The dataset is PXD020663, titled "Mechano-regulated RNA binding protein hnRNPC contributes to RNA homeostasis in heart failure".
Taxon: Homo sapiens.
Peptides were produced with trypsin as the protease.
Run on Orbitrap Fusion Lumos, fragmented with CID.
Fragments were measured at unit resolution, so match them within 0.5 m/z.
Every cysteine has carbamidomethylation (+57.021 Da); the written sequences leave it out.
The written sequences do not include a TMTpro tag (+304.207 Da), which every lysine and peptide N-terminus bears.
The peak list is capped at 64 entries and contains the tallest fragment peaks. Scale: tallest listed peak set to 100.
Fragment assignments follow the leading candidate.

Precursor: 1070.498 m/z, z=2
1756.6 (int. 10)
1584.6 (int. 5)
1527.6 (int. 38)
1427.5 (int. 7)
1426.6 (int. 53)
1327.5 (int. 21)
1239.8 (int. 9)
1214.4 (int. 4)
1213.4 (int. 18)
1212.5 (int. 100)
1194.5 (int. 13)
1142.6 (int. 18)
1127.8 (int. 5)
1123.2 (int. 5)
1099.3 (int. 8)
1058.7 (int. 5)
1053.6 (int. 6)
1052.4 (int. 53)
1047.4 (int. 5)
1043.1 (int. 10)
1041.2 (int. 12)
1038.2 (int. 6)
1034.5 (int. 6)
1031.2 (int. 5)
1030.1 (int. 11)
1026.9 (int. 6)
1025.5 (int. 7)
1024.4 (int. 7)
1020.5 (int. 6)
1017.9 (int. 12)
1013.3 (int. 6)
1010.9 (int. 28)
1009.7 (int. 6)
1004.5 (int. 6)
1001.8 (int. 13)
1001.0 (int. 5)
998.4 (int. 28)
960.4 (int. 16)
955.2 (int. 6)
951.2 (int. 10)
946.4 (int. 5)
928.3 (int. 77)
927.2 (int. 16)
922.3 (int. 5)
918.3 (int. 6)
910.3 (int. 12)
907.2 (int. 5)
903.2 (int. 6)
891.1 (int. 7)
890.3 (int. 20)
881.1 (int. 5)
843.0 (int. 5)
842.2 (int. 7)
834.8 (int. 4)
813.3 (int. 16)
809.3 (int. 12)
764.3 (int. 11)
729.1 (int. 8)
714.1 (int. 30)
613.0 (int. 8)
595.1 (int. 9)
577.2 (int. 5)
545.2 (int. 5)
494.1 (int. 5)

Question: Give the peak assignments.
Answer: {"y6": 613.0, "y7": 714.1, "y8": 813.3, "y9": 928.3, "y10": 1041.2, "y11": 1142.6, "b5": 764.3, "b6": 927.2, "b7": 998.4, "b8": 1099.3, "b9": 1212.5, "b10": 1327.5, "b11": 1426.6, "b12": 1527.6, "b13": 1584.6, "b15": 1756.6, "y6-18": 595.1, "b9-18": 1194.5, "y9-18 or b6-17": 910.3, "b11 isotope": 1427.5}

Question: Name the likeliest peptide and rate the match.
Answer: GEASDYATLDVTGGDYTT (prob. 99%)

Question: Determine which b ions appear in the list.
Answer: b5, b6, b7, b8, b9, b10, b11, b12, b13 and b15.

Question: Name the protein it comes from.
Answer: Titin (TTN, Q8WZ42), residues 33380 to 33397.

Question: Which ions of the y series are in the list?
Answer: y6, y7, y8, y9, y10 and y11.

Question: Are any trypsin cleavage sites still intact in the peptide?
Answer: Missed sites: 0.